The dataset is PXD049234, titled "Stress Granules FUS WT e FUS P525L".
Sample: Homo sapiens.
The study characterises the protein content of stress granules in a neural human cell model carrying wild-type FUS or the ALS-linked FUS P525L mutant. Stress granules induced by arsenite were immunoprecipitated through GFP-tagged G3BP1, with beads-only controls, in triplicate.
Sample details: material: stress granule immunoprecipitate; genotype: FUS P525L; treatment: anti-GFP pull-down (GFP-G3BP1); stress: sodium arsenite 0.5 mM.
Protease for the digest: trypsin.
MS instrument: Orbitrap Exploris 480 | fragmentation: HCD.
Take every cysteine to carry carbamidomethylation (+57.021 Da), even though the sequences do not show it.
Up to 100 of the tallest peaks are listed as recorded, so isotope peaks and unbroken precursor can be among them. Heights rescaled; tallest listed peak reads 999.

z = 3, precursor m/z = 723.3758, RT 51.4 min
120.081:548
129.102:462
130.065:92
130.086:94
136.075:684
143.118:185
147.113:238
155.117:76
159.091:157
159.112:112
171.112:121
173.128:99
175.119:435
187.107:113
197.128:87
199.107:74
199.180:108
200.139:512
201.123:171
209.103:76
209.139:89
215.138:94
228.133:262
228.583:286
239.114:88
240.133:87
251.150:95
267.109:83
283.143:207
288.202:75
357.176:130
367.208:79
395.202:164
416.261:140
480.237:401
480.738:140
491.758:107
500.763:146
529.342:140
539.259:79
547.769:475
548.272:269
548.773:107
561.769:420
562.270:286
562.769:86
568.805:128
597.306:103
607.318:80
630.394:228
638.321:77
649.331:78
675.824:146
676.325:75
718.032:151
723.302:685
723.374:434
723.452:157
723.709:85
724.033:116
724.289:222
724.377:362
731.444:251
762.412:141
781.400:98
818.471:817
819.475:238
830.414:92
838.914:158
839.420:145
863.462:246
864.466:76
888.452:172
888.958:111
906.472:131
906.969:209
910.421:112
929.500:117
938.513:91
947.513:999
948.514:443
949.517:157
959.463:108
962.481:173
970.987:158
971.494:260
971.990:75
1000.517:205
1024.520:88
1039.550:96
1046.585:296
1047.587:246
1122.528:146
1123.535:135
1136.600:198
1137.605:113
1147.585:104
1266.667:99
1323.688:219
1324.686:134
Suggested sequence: NLEHLTHGGYVESTTLQIR [high, 99%]
Modified residues: none
Chemical formula: C94H150N28O31
Error: +1.6 ppm
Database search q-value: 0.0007
Source protein: Synaptopodin-2 (SYNPO2, Q9UMS6)
Residues: 103-121
Taxon: Homo sapiens
Measured neutral mass: 2167.106 Da
Stretches of unproven order: N1-L2, H4-L5, T6-H7
Peaks accounted for: 175.119 (y1), 288.202 (y2), 416.261 (y3), 529.342 (y4), 630.394 (y5), 731.444 (y6), 818.471 (y7), 947.513 (y8), 1046.585 (y9), 1266.667 (y11), 1323.688 (y12), 781.400 (y14(2+)), 906.472 (y16(2+)), 970.987 (y17(2+)), 228.133 (b2), 357.176 (b3), 607.318 (b5), 959.463 (b9), 480.237 (b9(2+)), 1122.528 (b10), 561.769 (b10(2+)), 675.824 (b12(2+)), 929.500 (y8-H2O), 962.481 (y17-NH3(2+)), 200.139 (a2), 723.374 (precursor(3+)), 197.128 (int(LT-H2O)), 215.138 (int(LT)), 239.114 (int(TH)), 251.150 (int(HL)), 267.109 (int(EH)), 136.075 (imm(Y)), 480.738 (b9(2+) 13C), 562.270 (b10(2+) 13C), 562.769 (b10(2+) 13C2), 676.325 (b12(2+) 13C), 723.709 (precursor(3+) 13C), 819.475 (y7 13C), 906.969 (y16(2+) 13C), 948.514 (y8 13C), 949.517 (y8 13C2), 971.494 (y17(2+) 13C), 971.990 (y17(2+) 13C2), 1047.587 (y9 13C), 1123.535 (b10 13C), 1324.686 (y12 13C)